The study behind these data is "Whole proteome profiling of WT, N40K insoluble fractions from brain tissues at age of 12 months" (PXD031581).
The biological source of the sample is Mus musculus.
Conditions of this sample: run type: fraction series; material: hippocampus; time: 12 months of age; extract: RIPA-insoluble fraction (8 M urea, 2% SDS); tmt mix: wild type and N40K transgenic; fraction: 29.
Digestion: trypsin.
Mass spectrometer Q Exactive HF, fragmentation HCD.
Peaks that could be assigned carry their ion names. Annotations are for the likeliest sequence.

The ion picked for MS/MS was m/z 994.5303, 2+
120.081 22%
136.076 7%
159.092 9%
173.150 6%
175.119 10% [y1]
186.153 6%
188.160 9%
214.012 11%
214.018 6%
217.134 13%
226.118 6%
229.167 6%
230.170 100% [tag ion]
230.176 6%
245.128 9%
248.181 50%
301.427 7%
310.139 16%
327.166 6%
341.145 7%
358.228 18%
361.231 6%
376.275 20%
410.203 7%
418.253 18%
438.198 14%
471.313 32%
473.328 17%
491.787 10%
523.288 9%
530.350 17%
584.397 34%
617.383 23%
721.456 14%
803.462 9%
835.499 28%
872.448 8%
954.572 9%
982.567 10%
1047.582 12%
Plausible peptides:
  [+229.1629]-SLEQSEAAVAQVLEER (tentative)
Observed mass: 1987.046 Da
Apparently also in the isolation window: [+229.1629]-QLLHNFPPDQLTSSGAPFWSGPK[+229.1629] (3+, m/z 994.87): 376.275 y1, 471.313 b2, 473.328 y2, 530.350 y3, 584.397 b3, 617.383 y4, 721.456 b4, 803.462 y5, 835.499 b5, 982.567 b6, 1047.582 y7